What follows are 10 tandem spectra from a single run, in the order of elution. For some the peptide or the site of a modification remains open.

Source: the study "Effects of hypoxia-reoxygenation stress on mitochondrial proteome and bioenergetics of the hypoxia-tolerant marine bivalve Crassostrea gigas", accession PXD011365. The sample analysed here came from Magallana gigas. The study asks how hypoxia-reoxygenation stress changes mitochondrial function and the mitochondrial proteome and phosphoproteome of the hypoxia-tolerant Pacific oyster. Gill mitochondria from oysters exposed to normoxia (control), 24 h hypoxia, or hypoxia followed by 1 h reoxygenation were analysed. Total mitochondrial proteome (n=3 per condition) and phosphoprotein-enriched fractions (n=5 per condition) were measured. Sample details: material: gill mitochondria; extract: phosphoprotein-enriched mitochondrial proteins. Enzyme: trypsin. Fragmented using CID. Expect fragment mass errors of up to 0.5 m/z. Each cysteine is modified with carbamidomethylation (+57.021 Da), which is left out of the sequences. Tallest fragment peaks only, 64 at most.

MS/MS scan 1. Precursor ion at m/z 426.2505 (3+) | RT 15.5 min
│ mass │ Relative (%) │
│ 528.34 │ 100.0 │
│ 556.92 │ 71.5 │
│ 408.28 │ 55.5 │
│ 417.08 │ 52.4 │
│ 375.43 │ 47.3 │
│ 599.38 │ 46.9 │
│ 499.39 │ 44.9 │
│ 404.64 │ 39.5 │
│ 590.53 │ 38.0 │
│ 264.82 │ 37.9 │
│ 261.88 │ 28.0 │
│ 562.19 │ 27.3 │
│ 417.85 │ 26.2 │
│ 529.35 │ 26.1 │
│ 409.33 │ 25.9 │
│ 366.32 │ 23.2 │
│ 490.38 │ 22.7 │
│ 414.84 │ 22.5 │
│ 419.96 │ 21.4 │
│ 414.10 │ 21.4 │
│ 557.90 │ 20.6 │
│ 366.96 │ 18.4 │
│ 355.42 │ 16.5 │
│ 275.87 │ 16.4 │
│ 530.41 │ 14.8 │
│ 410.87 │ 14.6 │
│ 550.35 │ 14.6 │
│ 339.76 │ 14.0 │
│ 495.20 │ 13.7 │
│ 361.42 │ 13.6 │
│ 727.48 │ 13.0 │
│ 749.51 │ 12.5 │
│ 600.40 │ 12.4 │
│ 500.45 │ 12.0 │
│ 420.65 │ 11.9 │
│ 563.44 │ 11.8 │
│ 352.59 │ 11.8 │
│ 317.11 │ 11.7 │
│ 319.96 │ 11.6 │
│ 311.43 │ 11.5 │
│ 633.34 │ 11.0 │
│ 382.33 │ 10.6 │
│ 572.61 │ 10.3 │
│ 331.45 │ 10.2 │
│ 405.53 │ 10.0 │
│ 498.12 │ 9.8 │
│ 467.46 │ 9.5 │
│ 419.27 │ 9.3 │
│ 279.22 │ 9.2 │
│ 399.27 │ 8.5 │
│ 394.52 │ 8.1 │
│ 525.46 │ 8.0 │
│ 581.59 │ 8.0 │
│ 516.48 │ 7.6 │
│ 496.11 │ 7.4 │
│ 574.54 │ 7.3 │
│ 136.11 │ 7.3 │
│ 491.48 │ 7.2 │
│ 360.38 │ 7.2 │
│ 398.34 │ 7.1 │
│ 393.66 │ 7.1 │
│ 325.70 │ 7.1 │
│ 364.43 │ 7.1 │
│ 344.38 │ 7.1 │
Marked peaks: none made
Shortlist: unassigned

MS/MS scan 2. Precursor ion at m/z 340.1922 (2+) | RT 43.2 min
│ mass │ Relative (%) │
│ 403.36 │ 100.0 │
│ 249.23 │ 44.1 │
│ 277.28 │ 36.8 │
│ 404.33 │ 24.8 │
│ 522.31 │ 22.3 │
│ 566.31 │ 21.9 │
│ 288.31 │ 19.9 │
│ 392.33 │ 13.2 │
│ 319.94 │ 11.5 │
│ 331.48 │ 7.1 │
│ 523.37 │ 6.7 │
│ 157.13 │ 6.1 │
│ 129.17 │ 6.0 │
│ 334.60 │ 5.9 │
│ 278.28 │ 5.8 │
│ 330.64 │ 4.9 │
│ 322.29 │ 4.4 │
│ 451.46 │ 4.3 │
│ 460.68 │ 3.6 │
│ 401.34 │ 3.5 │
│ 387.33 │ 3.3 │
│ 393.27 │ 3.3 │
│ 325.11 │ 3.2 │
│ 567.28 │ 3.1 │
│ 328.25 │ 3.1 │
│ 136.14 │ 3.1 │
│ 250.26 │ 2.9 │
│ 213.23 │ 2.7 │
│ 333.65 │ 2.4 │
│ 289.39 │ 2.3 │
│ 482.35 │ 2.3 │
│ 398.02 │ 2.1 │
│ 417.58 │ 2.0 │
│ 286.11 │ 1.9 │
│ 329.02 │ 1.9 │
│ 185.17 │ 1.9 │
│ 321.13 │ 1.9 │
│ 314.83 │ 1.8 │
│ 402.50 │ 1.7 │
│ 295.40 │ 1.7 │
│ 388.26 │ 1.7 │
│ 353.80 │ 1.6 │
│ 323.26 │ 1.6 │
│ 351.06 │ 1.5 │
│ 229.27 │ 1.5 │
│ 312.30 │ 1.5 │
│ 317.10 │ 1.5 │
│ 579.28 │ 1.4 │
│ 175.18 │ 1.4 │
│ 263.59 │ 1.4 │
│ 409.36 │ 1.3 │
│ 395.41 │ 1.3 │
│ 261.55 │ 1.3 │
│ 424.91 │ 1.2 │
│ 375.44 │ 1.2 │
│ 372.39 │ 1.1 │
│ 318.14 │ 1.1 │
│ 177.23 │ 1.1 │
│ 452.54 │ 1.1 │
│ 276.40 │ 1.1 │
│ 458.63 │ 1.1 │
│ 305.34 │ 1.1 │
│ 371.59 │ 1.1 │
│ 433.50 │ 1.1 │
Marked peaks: none made
Shortlist: no peptide assigned

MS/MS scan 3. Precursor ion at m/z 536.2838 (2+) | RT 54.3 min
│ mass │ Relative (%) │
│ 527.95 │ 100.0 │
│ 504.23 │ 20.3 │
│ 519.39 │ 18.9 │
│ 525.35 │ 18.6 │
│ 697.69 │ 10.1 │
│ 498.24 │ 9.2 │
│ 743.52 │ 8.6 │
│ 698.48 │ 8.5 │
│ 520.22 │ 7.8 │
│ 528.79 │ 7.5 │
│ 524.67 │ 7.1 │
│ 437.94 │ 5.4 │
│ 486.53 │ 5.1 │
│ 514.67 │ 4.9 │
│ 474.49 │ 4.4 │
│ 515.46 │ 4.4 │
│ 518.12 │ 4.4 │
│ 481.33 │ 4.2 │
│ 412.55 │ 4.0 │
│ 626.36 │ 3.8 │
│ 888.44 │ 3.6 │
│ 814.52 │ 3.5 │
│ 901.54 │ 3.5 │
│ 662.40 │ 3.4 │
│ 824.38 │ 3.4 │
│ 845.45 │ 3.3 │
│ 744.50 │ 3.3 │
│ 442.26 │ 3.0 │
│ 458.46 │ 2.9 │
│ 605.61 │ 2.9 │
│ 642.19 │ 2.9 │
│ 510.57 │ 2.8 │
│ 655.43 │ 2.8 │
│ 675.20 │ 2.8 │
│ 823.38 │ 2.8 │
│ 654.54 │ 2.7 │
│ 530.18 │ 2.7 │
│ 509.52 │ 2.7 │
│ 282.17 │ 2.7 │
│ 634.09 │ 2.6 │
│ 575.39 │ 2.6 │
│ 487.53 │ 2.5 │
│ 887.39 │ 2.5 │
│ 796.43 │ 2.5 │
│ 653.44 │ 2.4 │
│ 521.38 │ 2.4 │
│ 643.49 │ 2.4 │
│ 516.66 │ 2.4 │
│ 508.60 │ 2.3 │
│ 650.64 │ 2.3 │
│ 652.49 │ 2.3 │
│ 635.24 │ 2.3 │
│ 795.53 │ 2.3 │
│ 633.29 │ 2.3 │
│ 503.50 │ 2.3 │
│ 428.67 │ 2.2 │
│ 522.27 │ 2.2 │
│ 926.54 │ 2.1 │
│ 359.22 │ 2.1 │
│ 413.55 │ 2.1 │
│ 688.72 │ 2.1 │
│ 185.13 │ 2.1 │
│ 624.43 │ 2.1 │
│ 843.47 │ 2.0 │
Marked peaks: none made
Shortlist: unknown

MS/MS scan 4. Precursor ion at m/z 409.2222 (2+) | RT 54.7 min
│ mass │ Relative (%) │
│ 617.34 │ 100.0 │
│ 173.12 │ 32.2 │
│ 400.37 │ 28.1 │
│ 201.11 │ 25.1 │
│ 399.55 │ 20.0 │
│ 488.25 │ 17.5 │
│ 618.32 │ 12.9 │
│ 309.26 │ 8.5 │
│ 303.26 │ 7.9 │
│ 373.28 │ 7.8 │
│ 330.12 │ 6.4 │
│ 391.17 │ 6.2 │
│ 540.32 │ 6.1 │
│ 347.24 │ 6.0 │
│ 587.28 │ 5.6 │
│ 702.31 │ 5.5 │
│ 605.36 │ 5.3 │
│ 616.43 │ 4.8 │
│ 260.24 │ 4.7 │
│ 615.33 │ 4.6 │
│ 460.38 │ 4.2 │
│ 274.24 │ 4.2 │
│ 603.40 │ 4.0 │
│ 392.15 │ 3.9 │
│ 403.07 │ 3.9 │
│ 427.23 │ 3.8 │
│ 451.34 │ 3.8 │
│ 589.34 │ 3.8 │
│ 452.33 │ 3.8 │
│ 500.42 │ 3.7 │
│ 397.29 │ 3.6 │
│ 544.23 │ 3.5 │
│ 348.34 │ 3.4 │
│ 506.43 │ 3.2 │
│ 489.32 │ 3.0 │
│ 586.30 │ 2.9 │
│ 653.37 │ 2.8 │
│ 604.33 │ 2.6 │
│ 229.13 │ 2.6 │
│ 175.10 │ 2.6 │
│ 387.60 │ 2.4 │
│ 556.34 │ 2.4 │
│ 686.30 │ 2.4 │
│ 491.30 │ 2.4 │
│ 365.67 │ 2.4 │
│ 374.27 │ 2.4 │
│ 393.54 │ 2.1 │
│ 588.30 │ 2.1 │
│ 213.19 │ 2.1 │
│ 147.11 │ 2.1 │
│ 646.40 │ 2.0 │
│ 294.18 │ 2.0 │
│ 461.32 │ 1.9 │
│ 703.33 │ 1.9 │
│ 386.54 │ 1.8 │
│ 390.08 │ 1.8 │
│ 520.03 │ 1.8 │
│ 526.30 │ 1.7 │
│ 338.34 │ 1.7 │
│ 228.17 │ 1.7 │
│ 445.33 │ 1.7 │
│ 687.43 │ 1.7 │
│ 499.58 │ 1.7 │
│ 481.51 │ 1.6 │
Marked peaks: 175.10 -> y1 +R, 274.24 -> y2 +V, 373.28 -> y3 +V, 488.25 -> y4 +D, 617.34 -> y5 +E, 309.26 -> y5++, 201.11 -> b2 +SL, 330.12 -> b3 +E, 544.23 -> b5 +DV, 427.23 -> b4-H2O, 526.30 -> b5-H2O, 173.12 -> a2, 400.37 -> p-H2O++, 374.27 -> y3 M+1, 489.32 -> y4 M+1, 618.32 -> y5 M+1
Shortlist:
#1 SLEDVVR (confidence 85%)
Calculated mass: 816.4341 Da | Error: -5.2 ppm | Intensity explained: 60% | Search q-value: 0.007 | Order not shown by the fragments: S1-L2

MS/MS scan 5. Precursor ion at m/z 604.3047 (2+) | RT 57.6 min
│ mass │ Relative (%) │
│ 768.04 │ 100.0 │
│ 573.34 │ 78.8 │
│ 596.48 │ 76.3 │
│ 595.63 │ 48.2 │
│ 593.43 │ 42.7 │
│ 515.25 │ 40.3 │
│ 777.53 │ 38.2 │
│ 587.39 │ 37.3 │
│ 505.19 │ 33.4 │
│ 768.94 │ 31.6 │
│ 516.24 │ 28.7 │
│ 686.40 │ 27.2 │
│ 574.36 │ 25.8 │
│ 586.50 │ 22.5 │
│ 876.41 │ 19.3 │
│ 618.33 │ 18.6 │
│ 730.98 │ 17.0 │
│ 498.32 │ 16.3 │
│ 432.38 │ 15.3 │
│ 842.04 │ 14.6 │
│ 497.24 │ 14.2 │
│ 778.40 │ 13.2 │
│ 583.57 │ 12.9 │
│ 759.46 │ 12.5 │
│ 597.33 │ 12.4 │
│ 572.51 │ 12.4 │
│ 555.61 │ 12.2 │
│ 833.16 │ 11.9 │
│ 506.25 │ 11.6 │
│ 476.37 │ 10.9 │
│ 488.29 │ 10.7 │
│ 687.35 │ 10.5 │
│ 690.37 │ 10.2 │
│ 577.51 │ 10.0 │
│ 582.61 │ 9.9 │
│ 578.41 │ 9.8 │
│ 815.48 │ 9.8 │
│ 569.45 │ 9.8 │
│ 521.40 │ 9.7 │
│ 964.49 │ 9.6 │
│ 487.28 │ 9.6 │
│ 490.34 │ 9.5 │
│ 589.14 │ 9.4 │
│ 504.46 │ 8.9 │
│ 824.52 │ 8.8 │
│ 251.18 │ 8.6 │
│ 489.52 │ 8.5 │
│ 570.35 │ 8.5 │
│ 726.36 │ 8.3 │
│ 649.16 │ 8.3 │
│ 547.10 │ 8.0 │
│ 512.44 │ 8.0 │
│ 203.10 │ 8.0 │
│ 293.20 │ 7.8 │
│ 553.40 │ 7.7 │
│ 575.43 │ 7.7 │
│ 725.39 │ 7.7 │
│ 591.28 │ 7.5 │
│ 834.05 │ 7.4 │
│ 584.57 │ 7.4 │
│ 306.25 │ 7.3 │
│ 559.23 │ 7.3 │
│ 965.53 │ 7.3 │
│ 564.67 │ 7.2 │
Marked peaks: none made
Shortlist: no confident match

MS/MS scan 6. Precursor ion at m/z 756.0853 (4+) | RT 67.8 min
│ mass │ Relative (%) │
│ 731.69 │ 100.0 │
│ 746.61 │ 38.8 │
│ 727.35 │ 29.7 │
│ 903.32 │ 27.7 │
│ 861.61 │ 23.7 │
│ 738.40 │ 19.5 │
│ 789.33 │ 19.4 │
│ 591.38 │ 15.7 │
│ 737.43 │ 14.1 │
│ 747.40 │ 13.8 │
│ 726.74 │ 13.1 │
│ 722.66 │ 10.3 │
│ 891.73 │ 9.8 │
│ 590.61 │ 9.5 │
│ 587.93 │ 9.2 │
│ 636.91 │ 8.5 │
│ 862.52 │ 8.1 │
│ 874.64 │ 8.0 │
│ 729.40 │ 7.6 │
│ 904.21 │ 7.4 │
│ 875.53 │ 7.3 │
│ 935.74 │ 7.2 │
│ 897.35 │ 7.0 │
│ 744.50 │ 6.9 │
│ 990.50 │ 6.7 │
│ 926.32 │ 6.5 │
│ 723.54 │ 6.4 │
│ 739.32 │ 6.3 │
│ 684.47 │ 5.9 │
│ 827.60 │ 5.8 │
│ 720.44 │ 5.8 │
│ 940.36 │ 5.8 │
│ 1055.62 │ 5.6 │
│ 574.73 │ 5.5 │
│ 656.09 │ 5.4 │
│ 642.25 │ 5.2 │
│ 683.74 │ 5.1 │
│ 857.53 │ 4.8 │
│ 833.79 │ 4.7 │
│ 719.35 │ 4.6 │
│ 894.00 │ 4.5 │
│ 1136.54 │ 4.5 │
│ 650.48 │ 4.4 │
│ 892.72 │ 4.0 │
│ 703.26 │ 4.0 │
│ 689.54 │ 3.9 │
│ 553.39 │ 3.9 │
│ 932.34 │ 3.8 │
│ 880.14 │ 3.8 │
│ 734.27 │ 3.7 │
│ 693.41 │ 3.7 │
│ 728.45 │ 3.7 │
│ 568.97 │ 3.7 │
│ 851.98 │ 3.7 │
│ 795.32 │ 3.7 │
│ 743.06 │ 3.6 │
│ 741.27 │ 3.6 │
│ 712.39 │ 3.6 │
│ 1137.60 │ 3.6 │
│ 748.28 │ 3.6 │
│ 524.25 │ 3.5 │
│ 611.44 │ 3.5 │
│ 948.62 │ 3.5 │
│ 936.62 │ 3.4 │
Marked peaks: none made
Shortlist: not identified

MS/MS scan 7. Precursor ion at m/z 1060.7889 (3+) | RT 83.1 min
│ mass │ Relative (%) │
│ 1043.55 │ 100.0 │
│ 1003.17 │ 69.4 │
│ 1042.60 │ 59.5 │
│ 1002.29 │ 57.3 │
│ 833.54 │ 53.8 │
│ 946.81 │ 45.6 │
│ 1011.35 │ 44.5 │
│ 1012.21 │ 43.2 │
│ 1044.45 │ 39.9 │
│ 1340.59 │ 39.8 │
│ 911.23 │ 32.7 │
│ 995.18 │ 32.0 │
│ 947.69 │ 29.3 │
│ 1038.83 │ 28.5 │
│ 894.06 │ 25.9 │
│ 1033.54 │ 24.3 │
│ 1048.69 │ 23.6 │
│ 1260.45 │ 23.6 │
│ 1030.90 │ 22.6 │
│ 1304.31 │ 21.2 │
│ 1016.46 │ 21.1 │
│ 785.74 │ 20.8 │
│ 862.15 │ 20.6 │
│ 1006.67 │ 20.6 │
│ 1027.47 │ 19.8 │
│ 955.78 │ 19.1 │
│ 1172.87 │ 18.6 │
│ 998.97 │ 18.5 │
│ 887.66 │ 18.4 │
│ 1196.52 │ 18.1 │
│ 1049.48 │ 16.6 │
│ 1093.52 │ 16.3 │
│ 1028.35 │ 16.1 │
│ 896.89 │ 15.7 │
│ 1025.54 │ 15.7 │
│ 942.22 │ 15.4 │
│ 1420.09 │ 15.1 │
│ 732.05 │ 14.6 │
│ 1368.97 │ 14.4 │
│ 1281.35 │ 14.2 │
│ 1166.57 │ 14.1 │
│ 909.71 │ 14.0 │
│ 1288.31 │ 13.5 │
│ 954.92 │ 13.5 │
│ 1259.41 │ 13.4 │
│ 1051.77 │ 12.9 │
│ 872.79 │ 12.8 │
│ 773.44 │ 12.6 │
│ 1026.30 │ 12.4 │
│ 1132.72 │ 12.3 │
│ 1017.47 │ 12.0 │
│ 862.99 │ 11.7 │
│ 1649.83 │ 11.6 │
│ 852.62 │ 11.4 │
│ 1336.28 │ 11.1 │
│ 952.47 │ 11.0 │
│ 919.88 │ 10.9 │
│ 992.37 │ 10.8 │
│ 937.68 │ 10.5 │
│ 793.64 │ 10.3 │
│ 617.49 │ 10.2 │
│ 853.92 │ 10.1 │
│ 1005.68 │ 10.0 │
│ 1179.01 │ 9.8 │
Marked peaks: none made
Shortlist: not identified

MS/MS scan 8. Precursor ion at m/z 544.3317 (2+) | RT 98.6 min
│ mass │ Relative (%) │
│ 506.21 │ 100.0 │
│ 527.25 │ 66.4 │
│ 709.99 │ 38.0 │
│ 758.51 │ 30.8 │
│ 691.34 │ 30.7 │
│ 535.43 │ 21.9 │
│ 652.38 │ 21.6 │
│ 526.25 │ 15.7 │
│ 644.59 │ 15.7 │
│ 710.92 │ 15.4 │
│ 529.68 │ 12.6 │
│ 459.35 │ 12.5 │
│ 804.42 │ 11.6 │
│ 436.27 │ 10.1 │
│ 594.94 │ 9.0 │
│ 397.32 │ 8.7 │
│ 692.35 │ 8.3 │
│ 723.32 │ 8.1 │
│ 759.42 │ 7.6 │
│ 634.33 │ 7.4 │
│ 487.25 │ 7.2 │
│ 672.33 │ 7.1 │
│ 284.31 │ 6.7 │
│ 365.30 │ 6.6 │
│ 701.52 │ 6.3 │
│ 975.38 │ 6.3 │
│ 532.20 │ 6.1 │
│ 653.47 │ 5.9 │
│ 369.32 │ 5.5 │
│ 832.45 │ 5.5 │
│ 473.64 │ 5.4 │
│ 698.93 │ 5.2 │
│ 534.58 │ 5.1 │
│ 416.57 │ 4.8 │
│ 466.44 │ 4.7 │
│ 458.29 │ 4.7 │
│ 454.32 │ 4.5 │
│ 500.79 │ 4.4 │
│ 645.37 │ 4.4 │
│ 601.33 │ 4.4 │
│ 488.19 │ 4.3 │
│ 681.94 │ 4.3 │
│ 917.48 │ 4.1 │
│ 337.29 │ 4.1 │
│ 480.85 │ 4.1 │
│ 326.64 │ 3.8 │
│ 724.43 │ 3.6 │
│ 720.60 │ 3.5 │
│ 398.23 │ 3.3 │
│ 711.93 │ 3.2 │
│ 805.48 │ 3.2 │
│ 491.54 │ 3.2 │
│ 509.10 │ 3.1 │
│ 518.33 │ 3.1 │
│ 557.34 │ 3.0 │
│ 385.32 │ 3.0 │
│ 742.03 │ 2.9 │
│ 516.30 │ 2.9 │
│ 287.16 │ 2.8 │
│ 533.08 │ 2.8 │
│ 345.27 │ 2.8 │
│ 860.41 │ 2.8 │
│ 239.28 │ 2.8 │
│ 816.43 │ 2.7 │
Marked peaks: 487.25 -> y5, 634.33 -> y6 +F, 691.34 -> y7 +G, 804.42 -> y8 +I, 917.48 -> y9 +L, 459.35 -> y9++, 284.31 -> b3 +VAL, 397.32 -> b4 +I, 454.32 -> b5 +G, 601.33 -> b6 +F, 436.27 -> b5-H2O, 369.32 -> a4, 535.43 -> p-H2O++, 398.23 -> b4 M+1, 692.35 -> y7 M+1, 805.48 -> y8 M+1
Shortlist:
#1 VALIGFPSVGK (confidence 40%)

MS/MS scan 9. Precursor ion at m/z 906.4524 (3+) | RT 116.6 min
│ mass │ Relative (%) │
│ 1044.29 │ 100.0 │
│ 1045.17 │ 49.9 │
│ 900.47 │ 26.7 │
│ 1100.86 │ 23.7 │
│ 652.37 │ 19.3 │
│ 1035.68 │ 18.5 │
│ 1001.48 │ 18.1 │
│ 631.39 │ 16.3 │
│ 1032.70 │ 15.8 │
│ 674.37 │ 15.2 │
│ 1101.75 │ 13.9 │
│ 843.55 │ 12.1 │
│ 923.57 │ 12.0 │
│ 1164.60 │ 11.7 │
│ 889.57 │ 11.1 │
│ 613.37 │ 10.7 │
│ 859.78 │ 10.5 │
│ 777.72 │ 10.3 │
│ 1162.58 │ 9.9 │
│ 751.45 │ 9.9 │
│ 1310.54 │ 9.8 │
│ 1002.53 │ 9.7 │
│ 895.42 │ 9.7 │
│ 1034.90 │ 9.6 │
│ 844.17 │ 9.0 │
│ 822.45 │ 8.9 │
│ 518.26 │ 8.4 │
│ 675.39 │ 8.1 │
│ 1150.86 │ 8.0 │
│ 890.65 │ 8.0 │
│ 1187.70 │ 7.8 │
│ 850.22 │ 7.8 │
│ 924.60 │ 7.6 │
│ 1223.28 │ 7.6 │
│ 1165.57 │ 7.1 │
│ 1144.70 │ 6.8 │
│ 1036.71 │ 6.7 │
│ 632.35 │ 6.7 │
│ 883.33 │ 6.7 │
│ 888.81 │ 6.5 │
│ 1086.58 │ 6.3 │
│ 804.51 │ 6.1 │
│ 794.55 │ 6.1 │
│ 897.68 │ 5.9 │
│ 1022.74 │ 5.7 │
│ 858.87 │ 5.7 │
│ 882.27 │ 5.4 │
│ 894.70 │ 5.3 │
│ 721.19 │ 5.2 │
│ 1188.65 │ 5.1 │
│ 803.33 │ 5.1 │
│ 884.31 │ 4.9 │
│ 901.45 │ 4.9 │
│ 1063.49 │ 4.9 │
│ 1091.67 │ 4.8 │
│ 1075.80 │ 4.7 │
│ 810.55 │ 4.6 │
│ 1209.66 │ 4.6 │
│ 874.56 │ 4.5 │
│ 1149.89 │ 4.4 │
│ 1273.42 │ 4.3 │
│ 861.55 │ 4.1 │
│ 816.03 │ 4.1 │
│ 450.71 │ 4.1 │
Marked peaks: 858.87 -> y15++, 1044.29 -> y19++, 843.55 -> b8, 900.47 -> b9 +G, 1001.48 -> b10 +T, 1035.68 -> y19-H2O++, 613.37 -> b6-NH3, 901.45 -> b9 M+1, 1002.53 -> b10 M+1
Shortlist:
#1 LQSGLMVNGTGIGNQEVEFQVPPM[+15.9949]R (confidence 25%)
#2 ATDMVIPGNGKLELIYTPEGGQEQR at M+1 (confidence 20%)
Another sequence also explains some of the peaks.

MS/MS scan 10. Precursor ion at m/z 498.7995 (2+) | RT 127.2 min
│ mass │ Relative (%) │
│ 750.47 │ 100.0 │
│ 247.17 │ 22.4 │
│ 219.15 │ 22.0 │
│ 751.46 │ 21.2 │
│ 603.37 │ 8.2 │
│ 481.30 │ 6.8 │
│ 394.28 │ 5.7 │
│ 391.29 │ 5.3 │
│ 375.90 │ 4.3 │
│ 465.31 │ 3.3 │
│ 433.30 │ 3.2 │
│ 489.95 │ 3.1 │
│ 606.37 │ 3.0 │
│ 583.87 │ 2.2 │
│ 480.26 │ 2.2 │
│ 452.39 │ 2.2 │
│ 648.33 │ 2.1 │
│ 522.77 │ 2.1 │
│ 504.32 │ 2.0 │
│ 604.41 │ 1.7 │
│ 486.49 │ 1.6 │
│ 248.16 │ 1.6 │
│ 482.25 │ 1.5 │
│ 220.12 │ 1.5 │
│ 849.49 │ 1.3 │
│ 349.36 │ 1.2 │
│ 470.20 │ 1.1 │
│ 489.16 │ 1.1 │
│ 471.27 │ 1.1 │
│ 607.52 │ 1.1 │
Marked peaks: 750.47 -> y6, 375.90 -> y6++, 247.17 -> b2 +VM[+15.9949], 394.28 -> b3 +F, 504.32 -> b4-H2O, 219.15 -> a2, 603.37 -> y5 or b5-H2O, 489.95 -> p-H2O++, 751.46 -> y6 M+1
Shortlist:
#1 VM[+15.9949]FKVTKK (confidence 55%)